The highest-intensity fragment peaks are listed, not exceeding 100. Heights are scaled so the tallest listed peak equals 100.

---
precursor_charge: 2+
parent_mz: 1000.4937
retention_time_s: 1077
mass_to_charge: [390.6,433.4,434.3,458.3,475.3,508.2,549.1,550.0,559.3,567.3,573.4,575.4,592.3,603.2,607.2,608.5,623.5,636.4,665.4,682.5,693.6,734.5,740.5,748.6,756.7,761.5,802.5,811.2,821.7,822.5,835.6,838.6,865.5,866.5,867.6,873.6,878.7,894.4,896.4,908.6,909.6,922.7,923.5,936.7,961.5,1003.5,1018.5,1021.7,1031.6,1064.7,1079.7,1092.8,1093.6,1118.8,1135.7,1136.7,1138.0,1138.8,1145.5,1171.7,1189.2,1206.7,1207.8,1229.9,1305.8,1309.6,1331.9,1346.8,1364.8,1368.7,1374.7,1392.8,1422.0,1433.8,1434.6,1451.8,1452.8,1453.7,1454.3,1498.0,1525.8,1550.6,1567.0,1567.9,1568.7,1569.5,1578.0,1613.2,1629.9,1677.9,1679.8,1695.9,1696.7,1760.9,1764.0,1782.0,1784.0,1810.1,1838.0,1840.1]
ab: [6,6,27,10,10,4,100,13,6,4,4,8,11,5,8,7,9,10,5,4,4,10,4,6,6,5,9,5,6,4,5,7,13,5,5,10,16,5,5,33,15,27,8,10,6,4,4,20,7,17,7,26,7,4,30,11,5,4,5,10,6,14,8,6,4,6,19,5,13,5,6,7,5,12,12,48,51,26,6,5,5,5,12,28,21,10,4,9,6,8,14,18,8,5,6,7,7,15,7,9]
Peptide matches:
1. [iTRAQ8plex]-EDSGTAGGISSTSASVNR	99%
Modifications: an iTRAQ 8-plex tag on the N-terminus
Chemical formula: C72[13C]7H134N25[15N]O34
Monoisotopic mass: 1998.9761 Da
Cleavages seen: 12 of 17
Protein match: E3 ubiquitin-protein ligase UBR4 (Ubr4, Q2TL32)
Residues: 3788-3805
Precursor neutral mass: 1998.973 Da
Order not shown by the fragments: T12-A14, S15-R18
Marked peaks: [(549.1, "b2"), (1452.8, "y16 isotope"), (1451.8, "y16"), (908.6, "y9"), (1135.7, "y12"), (434.3, "b1"), (922.7, "b7"), (1092.8, "b9"), (1021.7, "y10"), (1064.7, "a9"), (909.6, "y9 isotope"), (1206.7, "y13"), (550.0, "b2 isotope"), (1364.8, "y15"), (865.5, "b6"), (1433.8, "y16-H2O"), (1567.0, "y17"), (1136.7, "y12 isotope"), (636.4, "b3"), (458.3, "y4-NH3"), (734.5, "y7"), (475.3, "y4"), (1207.8, "y13 isotope"), (608.5, "a3"), (1093.6, "b9 isotope"), (961.5, "b8-H2O"), (821.7, "y8"), (665.4, "a4"), (1498.0, "a14"), (866.5, "b6 isotope"), (1525.8, "b14"), (894.4, "a7"), (1346.8, "y15-H2O"), (822.5, "y8 isotope"), (693.6, "b4"), (1118.8, "y12-NH3")]

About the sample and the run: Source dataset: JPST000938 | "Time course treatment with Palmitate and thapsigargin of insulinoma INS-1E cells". The sample was obtained from Rattus rattus. Conditions of this sample: material: INS-1E insulinoma cells; strain: INS-1E. The protein sample was treated with trypsin for digestion. Acquisition: CID on LTQ Orbitrap Velos. Low-resolution MS/MS; allow 0.5 m/z on fragment masses.